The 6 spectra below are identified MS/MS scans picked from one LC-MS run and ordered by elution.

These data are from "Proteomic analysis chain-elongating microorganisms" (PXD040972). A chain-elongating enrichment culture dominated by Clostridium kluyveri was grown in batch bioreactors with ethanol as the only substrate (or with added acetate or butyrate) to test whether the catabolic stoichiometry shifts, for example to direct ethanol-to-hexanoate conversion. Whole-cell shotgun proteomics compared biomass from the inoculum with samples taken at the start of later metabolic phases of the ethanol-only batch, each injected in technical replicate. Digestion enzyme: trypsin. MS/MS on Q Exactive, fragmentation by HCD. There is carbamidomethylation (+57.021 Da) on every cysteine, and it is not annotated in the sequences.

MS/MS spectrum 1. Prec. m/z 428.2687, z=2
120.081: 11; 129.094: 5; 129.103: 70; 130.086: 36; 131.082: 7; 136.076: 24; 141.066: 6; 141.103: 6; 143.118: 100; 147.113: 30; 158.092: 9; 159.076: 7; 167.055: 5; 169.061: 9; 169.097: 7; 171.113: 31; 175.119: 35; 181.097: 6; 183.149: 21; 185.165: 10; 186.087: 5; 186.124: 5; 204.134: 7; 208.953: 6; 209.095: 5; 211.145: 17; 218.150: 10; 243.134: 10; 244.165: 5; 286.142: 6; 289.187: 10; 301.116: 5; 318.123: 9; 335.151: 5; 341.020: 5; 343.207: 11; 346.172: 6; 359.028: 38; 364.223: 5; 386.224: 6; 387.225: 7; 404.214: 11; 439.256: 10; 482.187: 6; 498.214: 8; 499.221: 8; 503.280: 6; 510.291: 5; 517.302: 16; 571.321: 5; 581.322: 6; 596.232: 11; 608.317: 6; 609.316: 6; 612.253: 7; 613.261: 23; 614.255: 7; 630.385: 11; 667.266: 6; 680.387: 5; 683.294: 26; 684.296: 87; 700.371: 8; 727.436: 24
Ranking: {"KPLIDAAK": "99%"}
PTMs: none; Chemical formula: C39H70N10O11; Cleavages seen: 7 of 7; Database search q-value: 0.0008; Precursor neutral mass: 854.523 Da
Labelled peaks:
120.081: 11 "n/a"; 129.094: 5 "n/a"; 129.103: 70 "y1-H2O+"; 130.086: 36 "y1-NH3+"; 131.082: 7 "n/a"; 136.076: 24 "n/a"; 141.066: 6 "n/a"; 141.103: 6 "n/a"; 143.118: 100 "n/a"; 147.113: 30 "y1+"; 158.092: 9 "n/a"; 159.076: 7 "n/a"; 167.055: 5 "n/a"; 169.061: 9 "n/a"; 169.097: 7 "n/a"; 171.113: 31 "n/a"; 175.119: 35 "n/a"; 181.097: 6 "n/a"; 183.149: 21 "n/a"; 185.165: 10 "n/a"; 186.087: 5 "n/a"; 186.124: 5 "n/a"; 204.134: 7 "n/a"; 208.953: 6 "n/a"; 209.095: 5 "n/a"; 211.145: 17 "n/a"; 218.150: 10 "y2+"; 243.134: 10 "n/a"; 244.165: 5 "n/a"; 286.142: 6 "n/a"; 289.187: 10 "y3+"; 301.116: 5 "n/a"; 318.123: 9 "n/a"; 335.151: 5 "n/a"; 341.020: 5 "n/a"; 343.207: 11 "n/a"; 346.172: 6 "n/a"; 359.028: 38 "n/a"; 364.223: 5 "y7++"; 386.224: 6 "n/a"; 387.225: 7 "n/a"; 404.214: 11 "y4+"; 439.256: 10 "n/a"; 482.187: 6 "n/a"; 498.214: 8 "n/a"; 499.221: 8 "n/a"; 503.280: 6 "n/a"; 510.291: 5 "n/a"; 517.302: 16 "y5+"; 571.321: 5 "n/a"; 581.322: 6 "n/a"; 596.232: 11 "n/a"; 608.317: 6 "n/a"; 609.316: 6 "n/a"; 612.253: 7 "n/a"; 613.261: 23 "n/a"; 614.255: 7 "n/a"; 630.385: 11 "y6+"; 667.266: 6 "n/a"; 680.387: 5 "n/a"; 683.294: 26 "n/a"; 684.296: 87 "n/a"; 700.371: 8 "n/a"; 727.436: 24 "y7+"

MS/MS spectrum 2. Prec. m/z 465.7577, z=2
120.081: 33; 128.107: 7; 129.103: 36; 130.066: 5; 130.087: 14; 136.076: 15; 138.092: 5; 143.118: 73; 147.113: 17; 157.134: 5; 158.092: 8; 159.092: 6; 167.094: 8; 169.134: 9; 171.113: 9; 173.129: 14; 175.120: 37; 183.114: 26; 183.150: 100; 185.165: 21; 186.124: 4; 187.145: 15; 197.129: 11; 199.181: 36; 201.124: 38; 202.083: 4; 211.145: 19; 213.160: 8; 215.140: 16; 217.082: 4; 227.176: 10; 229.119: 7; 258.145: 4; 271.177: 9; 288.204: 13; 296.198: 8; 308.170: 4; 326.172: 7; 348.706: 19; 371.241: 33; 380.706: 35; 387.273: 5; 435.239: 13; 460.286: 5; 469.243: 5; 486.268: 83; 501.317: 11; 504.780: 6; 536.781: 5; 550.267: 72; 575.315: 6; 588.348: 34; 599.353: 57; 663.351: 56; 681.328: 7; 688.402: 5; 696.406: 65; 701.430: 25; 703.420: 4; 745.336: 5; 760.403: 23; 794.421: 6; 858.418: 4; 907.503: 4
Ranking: {"GIPIDM[Oxidation]LR": "99%"}
PTMs: oxidation on M6; Chemical formula: C40H71N11O12S; Cleavages seen: 6 of 7; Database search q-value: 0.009; Precursor neutral mass: 929.501 Da
Labelled peaks:
120.081: 33 "n/a"; 128.107: 7 "n/a"; 129.103: 36 "n/a"; 130.066: 5 "n/a"; 130.087: 14 "n/a"; 136.076: 15 "n/a"; 138.092: 5 "n/a"; 143.118: 73 "a2+"; 147.113: 17 "n/a"; 157.134: 5 "n/a"; 158.092: 8 "y1-NH3+"; 159.092: 6 "n/a"; 167.094: 8 "n/a"; 169.134: 9 "n/a"; 171.113: 9 "b2+"; 173.129: 14 "n/a"; 175.120: 37 "y1+"; 183.114: 26 "n/a"; 183.150: 100 "n/a"; 185.165: 21 "n/a"; 186.124: 4 "n/a"; 187.145: 15 "n/a"; 197.129: 11 "n/a"; 199.181: 36 "n/a"; 201.124: 38 "n/a"; 202.083: 4 "n/a"; 211.145: 19 "n/a"; 213.160: 8 "n/a"; 215.140: 16 "n/a"; 217.082: 4 "n/a"; 227.176: 10 "n/a"; 229.119: 7 "n/a"; 258.145: 4 "n/a"; 271.177: 9 "y2-NH3+"; 288.204: 13 "y2+"; 296.198: 8 "n/a"; 308.170: 4 "n/a"; 326.172: 7 "int. PID"; 348.706: 19 "y6-CH4SO++"; 371.241: 33 "y3-CH4SO+"; 380.706: 35 "y6++"; 387.273: 5 "n/a"; 435.239: 13 "y3+"; 460.286: 5 "n/a"; 469.243: 5 "n/a"; 486.268: 83 "y4-CH4SO+"; 501.317: 11 "n/a"; 504.780: 6 "n/a"; 536.781: 5 "n/a"; 550.267: 72 "y4+"; 575.315: 6 "n/a"; 588.348: 34 "n/a"; 599.353: 57 "y5-CH4SO+"; 663.351: 56 "y5+"; 681.328: 7 "n/a"; 688.402: 5 "n/a"; 696.406: 65 "y6-CH4SO+"; 701.430: 25 "n/a"; 703.420: 4 "n/a"; 745.336: 5 "n/a"; 760.403: 23 "y6+"; 794.421: 6 "n/a"; 858.418: 4 "n/a"; 907.503: 4 "n/a"

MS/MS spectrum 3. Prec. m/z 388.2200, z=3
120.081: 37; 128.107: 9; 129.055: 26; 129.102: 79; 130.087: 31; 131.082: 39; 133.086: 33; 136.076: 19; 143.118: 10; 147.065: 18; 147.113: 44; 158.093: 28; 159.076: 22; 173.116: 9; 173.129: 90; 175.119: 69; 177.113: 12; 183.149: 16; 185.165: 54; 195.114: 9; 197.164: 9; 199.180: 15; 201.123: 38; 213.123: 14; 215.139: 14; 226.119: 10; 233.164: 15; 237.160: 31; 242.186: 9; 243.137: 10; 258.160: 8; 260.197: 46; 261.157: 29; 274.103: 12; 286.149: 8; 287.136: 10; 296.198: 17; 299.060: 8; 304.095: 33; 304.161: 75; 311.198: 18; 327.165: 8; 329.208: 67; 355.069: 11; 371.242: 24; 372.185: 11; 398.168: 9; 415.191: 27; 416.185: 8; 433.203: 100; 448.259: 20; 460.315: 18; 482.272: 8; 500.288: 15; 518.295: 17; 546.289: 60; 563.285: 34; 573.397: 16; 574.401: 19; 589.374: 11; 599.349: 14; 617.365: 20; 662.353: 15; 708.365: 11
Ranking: {"KFLEVLEER": "99%"}
PTMs: none; Chemical formula: C53H87N13O16; Cleavages seen: 5 of 8; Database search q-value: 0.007; Precursor neutral mass: 1161.638 Da
Labelled peaks:
120.081: 37 "Imm-F"; 128.107: 9 "n/a"; 129.055: 26 "n/a"; 129.102: 79 "n/a"; 130.087: 31 "n/a"; 131.082: 39 "n/a"; 133.086: 33 "n/a"; 136.076: 19 "n/a"; 143.118: 10 "n/a"; 147.065: 18 "n/a"; 147.113: 44 "n/a"; 158.093: 28 "y1-NH3+"; 159.076: 22 "n/a"; 173.116: 9 "n/a"; 173.129: 90 "n/a"; 175.119: 69 "y1+"; 177.113: 12 "n/a"; 183.149: 16 "n/a"; 185.165: 54 "n/a"; 195.114: 9 "n/a"; 197.164: 9 "n/a"; 199.180: 15 "n/a"; 201.123: 38 "n/a"; 213.123: 14 "n/a"; 215.139: 14 "n/a"; 226.119: 10 "n/a"; 233.164: 15 "n/a"; 237.160: 31 "n/a"; 242.186: 9 "n/a"; 243.137: 10 "n/a"; 258.160: 8 "b2-H2O+"; 260.197: 46 "n/a"; 261.157: 29 "n/a"; 274.103: 12 "n/a"; 286.149: 8 "y2-H2O+"; 287.136: 10 "y2-NH3+"; 296.198: 17 "n/a"; 299.060: 8 "n/a"; 304.095: 33 "n/a"; 304.161: 75 "y2+"; 311.198: 18 "n/a"; 327.165: 8 "n/a"; 329.208: 67 "n/a"; 355.069: 11 "n/a"; 371.242: 24 "b3-H2O+"; 372.185: 11 "n/a"; 398.168: 9 "n/a"; 415.191: 27 "y3-H2O+"; 416.185: 8 "n/a"; 433.203: 100 "y3+"; 448.259: 20 "n/a"; 460.315: 18 "n/a"; 482.272: 8 "n/a"; 500.288: 15 "b4-H2O+"; 518.295: 17 "b4+"; 546.289: 60 "y4+"; 563.285: 34 "n/a"; 573.397: 16 "n/a"; 574.401: 19 "n/a"; 589.374: 11 "a5+"; 599.349: 14 "b5-H2O+"; 617.365: 20 "b5+"; 662.353: 15 "n/a"; 708.365: 11 "n/a"

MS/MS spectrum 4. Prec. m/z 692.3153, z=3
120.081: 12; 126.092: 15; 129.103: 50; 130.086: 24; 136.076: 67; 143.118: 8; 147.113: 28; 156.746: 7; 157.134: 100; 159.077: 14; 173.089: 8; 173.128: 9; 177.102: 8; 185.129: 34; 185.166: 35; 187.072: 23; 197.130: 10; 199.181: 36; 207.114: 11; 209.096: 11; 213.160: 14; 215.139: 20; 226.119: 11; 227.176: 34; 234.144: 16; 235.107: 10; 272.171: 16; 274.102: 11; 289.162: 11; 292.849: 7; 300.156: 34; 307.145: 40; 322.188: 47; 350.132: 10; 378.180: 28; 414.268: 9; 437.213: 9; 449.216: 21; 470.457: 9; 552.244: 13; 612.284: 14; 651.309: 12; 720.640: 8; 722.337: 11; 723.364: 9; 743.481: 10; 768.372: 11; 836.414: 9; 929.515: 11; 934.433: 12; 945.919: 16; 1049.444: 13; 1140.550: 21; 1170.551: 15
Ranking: {"ALDAYVDRDVDETYAACK": "90%"}
PTMs: only the fixed ones; Chemical formula: C88H135N23O33S; Cleavages seen: 7 of 17; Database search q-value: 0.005; Precursor neutral mass: 2073.924 Da
Labelled peaks:
120.081: 12 "n/a"; 126.092: 15 "n/a"; 129.103: 50 "y1-H2O+"; 130.086: 24 "y1-NH3+"; 136.076: 67 "Imm-Y"; 143.118: 8 "n/a"; 147.113: 28 "y1+"; 156.746: 7 "n/a"; 157.134: 100 "a2+"; 159.077: 14 "n/a"; 173.089: 8 "n/a"; 173.128: 9 "n/a"; 177.102: 8 "n/a"; 185.129: 34 "b2+"; 185.166: 35 "n/a"; 187.072: 23 "n/a"; 197.130: 10 "n/a"; 199.181: 36 "n/a"; 207.114: 11 "n/a"; 209.096: 11 "n/a"; 213.160: 14 "n/a"; 215.139: 20 "n/a"; 226.119: 11 "n/a"; 227.176: 34 "n/a"; 234.144: 16 "n/a"; 235.107: 10 "n/a"; 272.171: 16 "n/a"; 274.102: 11 "n/a"; 289.162: 11 "n/a"; 292.849: 7 "n/a"; 300.156: 34 "b3+"; 307.145: 40 "y2+"; 322.188: 47 "n/a"; 350.132: 10 "n/a"; 378.180: 28 "y3+"; 414.268: 9 "n/a"; 437.213: 9 "n/a"; 449.216: 21 "y4+"; 470.457: 9 "n/a"; 552.244: 13 "n/a"; 612.284: 14 "y5+"; 651.309: 12 "n/a"; 720.640: 8 "n/a"; 722.337: 11 "n/a"; 723.364: 9 "n/a"; 743.481: 10 "n/a"; 768.372: 11 "n/a"; 836.414: 9 "n/a"; 929.515: 11 "n/a"; 934.433: 12 "n/a"; 945.919: 16 "y16++"; 1049.444: 13 "n/a"; 1140.550: 21 "n/a"; 1170.551: 15 "n/a"

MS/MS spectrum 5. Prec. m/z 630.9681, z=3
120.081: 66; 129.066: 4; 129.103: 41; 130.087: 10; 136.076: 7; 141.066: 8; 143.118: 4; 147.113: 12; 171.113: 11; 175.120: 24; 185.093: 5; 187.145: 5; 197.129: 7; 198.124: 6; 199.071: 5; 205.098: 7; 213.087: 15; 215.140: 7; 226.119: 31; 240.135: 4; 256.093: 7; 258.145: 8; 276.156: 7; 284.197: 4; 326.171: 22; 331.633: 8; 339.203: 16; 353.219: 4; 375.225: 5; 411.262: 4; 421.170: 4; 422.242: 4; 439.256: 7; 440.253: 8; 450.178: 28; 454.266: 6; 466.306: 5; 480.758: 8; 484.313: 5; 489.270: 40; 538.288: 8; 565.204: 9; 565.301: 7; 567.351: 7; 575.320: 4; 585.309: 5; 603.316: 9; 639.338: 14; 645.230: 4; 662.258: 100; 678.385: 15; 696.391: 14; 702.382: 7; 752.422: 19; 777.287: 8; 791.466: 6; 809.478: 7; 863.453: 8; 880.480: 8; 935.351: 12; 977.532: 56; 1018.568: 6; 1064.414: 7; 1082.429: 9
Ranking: {"ELKPDIIFGTDPDCDR": "98%"}
PTMs: only the fixed ones; Chemical formula: C81H127N21O29S; Cleavages seen: 8 of 15; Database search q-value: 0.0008; Precursor neutral mass: 1889.882 Da
Labelled peaks:
120.081: 66 "Imm-F"; 129.066: 4 "n/a"; 129.103: 41 "n/a"; 130.087: 10 "n/a"; 136.076: 7 "n/a"; 141.066: 8 "n/a"; 143.118: 4 "n/a"; 147.113: 12 "n/a"; 171.113: 11 "n/a"; 175.120: 24 "y1+"; 185.093: 5 "int. PD-CO"; 187.145: 5 "n/a"; 197.129: 7 "n/a"; 198.124: 6 "n/a"; 199.071: 5 "n/a"; 205.098: 7 "int. FG"; 213.087: 15 "int. PD"; 215.140: 7 "a2+"; 226.119: 31 "n/a"; 240.135: 4 "n/a"; 256.093: 7 "n/a"; 258.145: 8 "n/a"; 276.156: 7 "n/a"; 284.197: 4 "n/a"; 326.171: 22 "int. PDI"; 331.633: 8 "y5++"; 339.203: 16 "n/a"; 353.219: 4 "b3-H2O+"; 375.225: 5 "n/a"; 411.262: 4 "n/a"; 421.170: 4 "int. FGTD"; 422.242: 4 "n/a"; 439.256: 7 "int. PDII"; 440.253: 8 "n/a"; 450.178: 28 "y3+"; 454.266: 6 "int. LKPD"; 466.306: 5 "n/a"; 480.758: 8 "n/a"; 484.313: 5 "n/a"; 489.270: 40 "int. DIIF"; 538.288: 8 "n/a"; 565.204: 9 "y4+"; 565.301: 7 "b5-H2O+"; 567.351: 7 "n/a"; 575.320: 4 "n/a"; 585.309: 5 "n/a"; 603.316: 9 "n/a"; 639.338: 14 "n/a"; 645.230: 4 "y5-NH3+"; 662.258: 100 "y5+"; 678.385: 15 "b6-H2O+"; 696.391: 14 "b6+"; 702.382: 7 "n/a"; 752.422: 19 "n/a"; 777.287: 8 "y6+"; 791.466: 6 "b7-H2O+"; 809.478: 7 "b7+"; 863.453: 8 "n/a"; 880.480: 8 "n/a"; 935.351: 12 "y8+"; 977.532: 56 "n/a"; 1018.568: 6 "n/a"; 1064.414: 7 "y9-H2O+"; 1082.429: 9 "y9+"
Probable second peptide in the scan: LGIPQITYVEK, 2+, precursor 630.86. Ions: 147.113 (y1+), 171.113 (b2+), 276.156 (y2+), 284.197 (b3+), 375.225 (y3+), 538.288 (y4+), 639.338 (y5+), 752.422 (y6+), 880.480 (y7+), 977.532 (y8+)

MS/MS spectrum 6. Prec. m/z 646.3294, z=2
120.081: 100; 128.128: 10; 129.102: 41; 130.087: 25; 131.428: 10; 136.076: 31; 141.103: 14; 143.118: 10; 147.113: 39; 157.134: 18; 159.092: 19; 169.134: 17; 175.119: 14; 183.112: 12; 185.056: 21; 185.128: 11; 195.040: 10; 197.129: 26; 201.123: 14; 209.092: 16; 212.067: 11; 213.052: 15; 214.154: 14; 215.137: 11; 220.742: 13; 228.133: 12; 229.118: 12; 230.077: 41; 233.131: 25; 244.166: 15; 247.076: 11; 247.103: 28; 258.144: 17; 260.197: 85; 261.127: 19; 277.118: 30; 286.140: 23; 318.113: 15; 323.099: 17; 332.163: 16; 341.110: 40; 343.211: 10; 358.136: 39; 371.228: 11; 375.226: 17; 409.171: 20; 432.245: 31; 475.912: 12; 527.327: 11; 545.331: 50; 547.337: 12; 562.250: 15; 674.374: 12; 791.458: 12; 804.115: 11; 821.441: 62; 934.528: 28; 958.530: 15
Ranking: {"DNQIFEIGDIK": "99%"}
PTMs: none; Chemical formula: C57H90N14O20; Cleavages seen: 9 of 10; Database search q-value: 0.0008; Precursor neutral mass: 1290.644 Da
Labelled peaks:
120.081: 100 "Imm-F"; 128.128: 10 "n/a"; 129.102: 41 "y1-H2O+"; 130.087: 25 "y1-NH3+"; 131.428: 10 "n/a"; 136.076: 31 "n/a"; 141.103: 14 "n/a"; 143.118: 10 "n/a"; 147.113: 39 "y1+"; 157.134: 18 "n/a"; 159.092: 19 "n/a"; 169.134: 17 "n/a"; 175.119: 14 "n/a"; 183.112: 12 "n/a"; 185.056: 21 "n/a"; 185.128: 11 "n/a"; 195.040: 10 "n/a"; 197.129: 26 "n/a"; 201.123: 14 "int. DI-CO"; 209.092: 16 "n/a"; 212.067: 11 "b2-H2O+"; 213.052: 15 "b2-NH3+"; 214.154: 14 "n/a"; 215.137: 11 "n/a"; 220.742: 13 "n/a"; 228.133: 12 "n/a"; 229.118: 12 "int. DI"; 230.077: 41 "b2+"; 233.131: 25 "n/a"; 244.166: 15 "n/a"; 247.076: 11 "n/a"; 247.103: 28 "n/a"; 258.144: 17 "n/a"; 260.197: 85 "y2+"; 261.127: 19 "n/a"; 277.118: 30 "int. FE"; 286.140: 23 "int. IGD"; 318.113: 15 "n/a"; 323.099: 17 "n/a"; 332.163: 16 "n/a"; 341.110: 40 "b3-NH3+"; 343.211: 10 "n/a"; 358.136: 39 "b3+"; 371.228: 11 "n/a"; 375.226: 17 "y3+"; 409.171: 20 "n/a"; 432.245: 31 "y4+"; 475.912: 12 "n/a"; 527.327: 11 "n/a"; 545.331: 50 "y5+"; 547.337: 12 "n/a"; 562.250: 15 "n/a"; 674.374: 12 "y6+"; 791.458: 12 "n/a"; 804.115: 11 "n/a"; 821.441: 62 "y7+"; 934.528: 28 "y8+"; 958.530: 15 "n/a"